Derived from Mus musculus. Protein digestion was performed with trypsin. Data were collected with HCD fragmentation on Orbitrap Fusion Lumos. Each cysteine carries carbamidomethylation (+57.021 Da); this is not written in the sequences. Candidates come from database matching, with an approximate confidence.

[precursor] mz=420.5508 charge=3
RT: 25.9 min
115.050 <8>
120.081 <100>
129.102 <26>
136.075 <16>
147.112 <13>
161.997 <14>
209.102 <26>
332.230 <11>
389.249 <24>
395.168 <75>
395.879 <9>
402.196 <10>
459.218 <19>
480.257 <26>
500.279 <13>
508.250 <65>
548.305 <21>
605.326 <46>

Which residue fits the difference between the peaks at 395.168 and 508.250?
The residue matching the gap of 113.082 is leucine or isoleucine (L/I), residue mass 113.084.

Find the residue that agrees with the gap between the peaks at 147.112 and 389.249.
A residue mass of 242.138, that of lysine (K) with a diglycine remnant of ubiquitin, matches the observed gap of 242.137.

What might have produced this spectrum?
HAADIFSEK(gg)K [0.98]

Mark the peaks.
Imm-F 120.08
y(1)-H2O 129.10
y(1) 147.11
b(2) 209.10
y(2) 389.25
b(4) 395.17
internal SEK(gg) 459.22
a(5) 480.26
y(3)-H2O 500.28
b(5) 508.25
y(4) 605.33

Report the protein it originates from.
Nebulin (Neb, A0A571BF58), residues 4861 to 4870.